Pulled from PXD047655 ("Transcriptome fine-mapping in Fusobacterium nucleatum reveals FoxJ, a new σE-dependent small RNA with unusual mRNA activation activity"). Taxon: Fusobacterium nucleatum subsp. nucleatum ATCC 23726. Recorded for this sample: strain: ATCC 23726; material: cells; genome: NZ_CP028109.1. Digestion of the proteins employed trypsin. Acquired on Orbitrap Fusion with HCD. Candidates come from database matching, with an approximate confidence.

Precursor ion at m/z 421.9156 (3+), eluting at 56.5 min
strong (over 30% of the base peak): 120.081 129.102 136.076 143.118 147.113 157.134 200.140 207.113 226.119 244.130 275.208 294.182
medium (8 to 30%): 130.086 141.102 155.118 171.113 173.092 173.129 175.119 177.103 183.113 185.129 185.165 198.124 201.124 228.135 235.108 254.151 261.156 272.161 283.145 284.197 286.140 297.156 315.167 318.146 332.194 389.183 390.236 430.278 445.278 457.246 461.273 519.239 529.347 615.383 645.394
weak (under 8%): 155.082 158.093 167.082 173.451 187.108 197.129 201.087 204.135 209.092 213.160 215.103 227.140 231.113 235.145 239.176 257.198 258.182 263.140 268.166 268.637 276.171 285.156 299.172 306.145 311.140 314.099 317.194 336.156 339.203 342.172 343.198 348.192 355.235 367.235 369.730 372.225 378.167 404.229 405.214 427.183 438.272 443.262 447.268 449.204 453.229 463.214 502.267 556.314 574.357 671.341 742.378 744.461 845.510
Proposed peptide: LAYATVAIADKK
Match confidence: 99%
Formula: C58H98N14O17
Monoisotopic mass: 1262.7234 Da
Share of listed intensity explained: 40%
Cleavages seen: 10 of 11
Precursor neutral mass: 1262.725 Da
Peaks accounted for: y1 +K (147.113), y2 +K (275.208), y3 +D (390.236), y4 +A (461.273), y5 +I (574.357), y6 +A (645.394), y7 +V (744.461), y8 +T (845.510), b2 +LA (185.129), b3 +Y (348.192), y1-H2O (129.102), y1-NH3 (130.086), y2-H2O (257.198), y2-NH3 (258.182), y3-H2O (372.225), y3-NH3²⁺ (187.108), y4-H2O (443.262), b5-H2O (502.267), a2 (157.134), int(ATV-H2O) (254.151), int(ATV) (272.161), int(VAI) (284.197), int(AYA) (306.145), int(ADK) (315.167), int(YAT-H2O) (318.146), int(YAT) (336.156), int(ATVA) (343.198), int(VAIA) (355.235), imm. Y (136.076)
Likely interfering peptide: VADVYFK [z=2] - b2 (171.113), b3 (286.140), y2 (294.182), y3 (457.246), y4 (556.314), y5 (671.341), y6 (742.378)